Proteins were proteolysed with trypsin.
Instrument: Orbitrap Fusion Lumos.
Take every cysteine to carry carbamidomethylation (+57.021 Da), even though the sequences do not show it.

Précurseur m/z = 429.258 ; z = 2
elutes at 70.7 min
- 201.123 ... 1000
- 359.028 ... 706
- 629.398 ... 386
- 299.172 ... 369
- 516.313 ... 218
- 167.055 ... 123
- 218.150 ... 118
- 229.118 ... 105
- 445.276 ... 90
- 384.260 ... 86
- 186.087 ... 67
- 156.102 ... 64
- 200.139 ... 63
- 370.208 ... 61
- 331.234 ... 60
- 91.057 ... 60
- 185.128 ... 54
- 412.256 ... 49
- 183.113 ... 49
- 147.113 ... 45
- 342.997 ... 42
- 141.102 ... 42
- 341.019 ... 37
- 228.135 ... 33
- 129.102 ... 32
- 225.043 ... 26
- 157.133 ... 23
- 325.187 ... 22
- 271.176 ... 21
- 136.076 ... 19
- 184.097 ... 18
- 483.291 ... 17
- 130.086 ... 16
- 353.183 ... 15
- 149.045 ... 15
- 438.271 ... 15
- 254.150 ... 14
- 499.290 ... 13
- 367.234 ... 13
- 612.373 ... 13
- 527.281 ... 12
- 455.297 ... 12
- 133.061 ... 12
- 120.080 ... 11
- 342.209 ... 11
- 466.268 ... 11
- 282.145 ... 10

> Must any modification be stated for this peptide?
None.

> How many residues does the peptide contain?
Residues: 8.

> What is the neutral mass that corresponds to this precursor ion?
It is 856.501 Da, since (m/z − 1.00728) × 2 gives that value.

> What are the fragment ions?
147.11,y1+
218.15,y2+
331.23,y3+
445.28,y4+
516.31,y5+
629.40,y6+
229.12,b2+
527.28,b5+
129.10,y1-H2O+
130.09,y1-NH3+
200.14,y2-H2O+
499.29,y5-NH3+
612.37,y6-NH3+
201.12,a2+
157.13,int(LA-CO)
185.13,int(LA)
186.09,int(AN)
228.14,int(NI)
299.17,int(LAN)
370.21,int(ANIA)
412.26,int(ILAN)

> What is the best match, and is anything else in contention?
DILANIAK
Reliability: 99%

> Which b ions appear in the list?
b2 and b5.

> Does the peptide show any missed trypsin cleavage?
Missed sites: 0.

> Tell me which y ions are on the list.
y1, y2, y3, y4, y5 and y6.